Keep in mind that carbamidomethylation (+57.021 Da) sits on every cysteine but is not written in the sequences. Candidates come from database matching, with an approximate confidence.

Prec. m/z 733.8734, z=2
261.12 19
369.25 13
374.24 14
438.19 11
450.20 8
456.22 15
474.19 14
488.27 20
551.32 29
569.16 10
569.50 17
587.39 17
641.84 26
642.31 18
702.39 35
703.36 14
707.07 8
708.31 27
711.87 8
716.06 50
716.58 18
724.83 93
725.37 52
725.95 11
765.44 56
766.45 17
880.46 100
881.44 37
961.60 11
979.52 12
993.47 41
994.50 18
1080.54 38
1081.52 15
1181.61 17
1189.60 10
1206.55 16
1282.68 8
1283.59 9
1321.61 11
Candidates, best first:
  LATTSIDGGYNLNK [very strong]
Chemical formula: C63H103N17O23; Calculated mass: 1465.7413 Da; Error: -6.1 ppm; Matched intensity: 72%; Precursor neutral mass: 1465.732 Da; Order taken from the database: L1-A2, G9-Y10, N13-K14
Annotation:
261.12 19 y2
369.25 13 b4-H2O
374.24 14 y3
438.19 11 none
450.20 8 none
456.22 15 b5-H2O
474.19 14 b5
488.27 20 y4
551.32 29 none
569.16 10 none
569.50 17 none
587.39 17 b6
641.84 26 y12++
642.31 18 none
702.39 35 b7
703.36 14 b7 isotope
707.07 8 none
708.31 27 y6
711.87 8 none
716.06 50 none
716.58 18 none
724.83 93 parent-H2O++
725.37 52 none
725.95 11 none
765.44 56 y7
766.45 17 y7 isotope
880.46 100 y8
881.44 37 y8 isotope
961.60 11 none
979.52 12 b10
993.47 41 y9
994.50 18 y9 isotope
1080.54 38 y10
1081.52 15 y10 isotope
1181.61 17 y11
1189.60 10 b12-NH3
1206.55 16 b12
1282.68 8 y12
1283.59 9 none
1321.61 11 none

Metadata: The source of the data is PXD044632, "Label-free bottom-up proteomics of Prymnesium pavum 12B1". organism=Prymnesium parvum. Experimental condition: strain: 12B1; material: lyophilized cell pellet; extract: tryptic peptides (urea/SDS lysate). Protein digestion was performed with trypsin. Instrument used: Orbitrap Fusion. Fragmentation used: CID. Fragment masses are of low resolution, good to about 0.5 m/z.